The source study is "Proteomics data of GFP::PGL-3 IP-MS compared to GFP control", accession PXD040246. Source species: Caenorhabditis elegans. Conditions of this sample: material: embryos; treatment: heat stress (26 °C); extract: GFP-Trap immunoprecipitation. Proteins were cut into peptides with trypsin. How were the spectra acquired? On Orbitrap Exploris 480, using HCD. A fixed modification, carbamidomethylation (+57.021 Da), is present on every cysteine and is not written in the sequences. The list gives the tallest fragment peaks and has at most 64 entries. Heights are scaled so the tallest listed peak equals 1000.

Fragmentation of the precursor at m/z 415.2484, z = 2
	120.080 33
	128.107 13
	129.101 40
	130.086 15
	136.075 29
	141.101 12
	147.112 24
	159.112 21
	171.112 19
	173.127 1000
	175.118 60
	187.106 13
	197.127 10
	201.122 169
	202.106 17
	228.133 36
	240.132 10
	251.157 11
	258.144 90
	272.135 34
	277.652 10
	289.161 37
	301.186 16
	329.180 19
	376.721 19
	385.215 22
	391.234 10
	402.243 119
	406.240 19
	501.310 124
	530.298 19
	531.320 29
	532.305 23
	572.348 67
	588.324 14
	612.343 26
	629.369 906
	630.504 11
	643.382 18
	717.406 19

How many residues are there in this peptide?
Residue count: 8.

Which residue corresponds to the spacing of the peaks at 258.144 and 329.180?
Delta = 71.036; match: alanine (A) (residue mass 71.037).

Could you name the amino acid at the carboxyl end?
R = arginine.

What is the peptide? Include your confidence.
SLGAVLNR
How sure: 99%
Alternatives: none

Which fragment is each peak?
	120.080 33 ?
	128.107 13 ?
	129.101 40 ?
	130.086 15 ?
	136.075 29 ?
	141.101 12 ?
	147.112 24 ?
	159.112 21 ?
	171.112 19 int LG
	173.127 1000 a2
	175.118 60 y1
	187.106 13 ?
	197.127 10 ?
	201.122 169 b2
	202.106 17 ?
	228.133 36 int LN
	240.132 10 b3-H2O
	251.157 11 y4²⁺
	258.144 90 b3
	272.135 34 y2-NH3
	277.652 10 ?
	289.161 37 y2
	301.186 16 a4
	329.180 19 b4
	376.721 19 ?
	385.215 22 y3-NH3
	391.234 10 ?
	402.243 119 y3
	406.240 19 parent-H2O²⁺
	501.310 124 y4
	530.298 19 ?
	531.320 29 ?
	532.305 23 ?
	572.348 67 y5
	588.324 14 ?
	612.343 26 y6-NH3
	629.369 906 y6
	630.504 11 ?
	643.382 18 ?
	717.406 19 ?

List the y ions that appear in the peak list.
y1, y2, y3, y4, y5 and y6.